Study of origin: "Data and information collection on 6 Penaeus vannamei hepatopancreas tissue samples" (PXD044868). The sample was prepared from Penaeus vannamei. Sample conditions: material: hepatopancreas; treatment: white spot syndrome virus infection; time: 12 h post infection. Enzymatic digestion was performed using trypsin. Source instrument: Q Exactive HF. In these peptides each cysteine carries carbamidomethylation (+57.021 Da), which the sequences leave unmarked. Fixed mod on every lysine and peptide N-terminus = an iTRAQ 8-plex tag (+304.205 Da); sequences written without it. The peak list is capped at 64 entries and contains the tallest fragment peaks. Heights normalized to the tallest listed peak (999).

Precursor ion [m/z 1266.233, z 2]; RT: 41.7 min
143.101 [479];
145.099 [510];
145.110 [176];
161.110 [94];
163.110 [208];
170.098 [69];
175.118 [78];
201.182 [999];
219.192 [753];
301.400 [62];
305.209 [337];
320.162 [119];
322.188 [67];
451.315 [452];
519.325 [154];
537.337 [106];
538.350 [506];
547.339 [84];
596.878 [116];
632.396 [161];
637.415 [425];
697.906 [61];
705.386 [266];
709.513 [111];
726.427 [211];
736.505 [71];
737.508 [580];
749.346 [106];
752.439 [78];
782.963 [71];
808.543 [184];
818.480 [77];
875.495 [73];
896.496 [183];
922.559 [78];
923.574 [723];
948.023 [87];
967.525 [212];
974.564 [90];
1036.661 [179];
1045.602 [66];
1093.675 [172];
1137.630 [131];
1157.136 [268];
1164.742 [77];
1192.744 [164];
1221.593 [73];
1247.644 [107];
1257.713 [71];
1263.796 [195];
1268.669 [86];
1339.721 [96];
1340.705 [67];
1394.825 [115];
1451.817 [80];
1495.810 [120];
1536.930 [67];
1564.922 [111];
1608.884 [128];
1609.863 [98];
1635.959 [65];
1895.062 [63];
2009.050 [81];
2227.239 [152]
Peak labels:
mz,ion
451.315,y1
538.350,y2
637.415,y3
752.439,y4
896.496,y6
967.525,y7
1137.630,y9
1268.669,y10
1339.721,y11
1495.810,y13
1608.884,y14
737.508,b1
808.543,b2
923.574,b3
1036.661,b4
1093.675,b5
1192.744,b6
1263.796,b7
1394.825,b8
697.906,b8++
1451.817,b9
726.427,b9++
1564.922,b10
782.963,b10++
1635.959,b11
818.480,b11++
1895.062,b14
948.023,b14++
709.513,a1
1164.742,a6
1536.930,a10
1257.713,precursor-NH3++
305.209,whole tag
Sequences that fit:
- KADIGVAMGIAGSDVSK	99%
PTMs: only the fixed ones
Theoretical neutral mass: 2530.4557 Da
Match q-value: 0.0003
Neutral mass: 2530.451 Da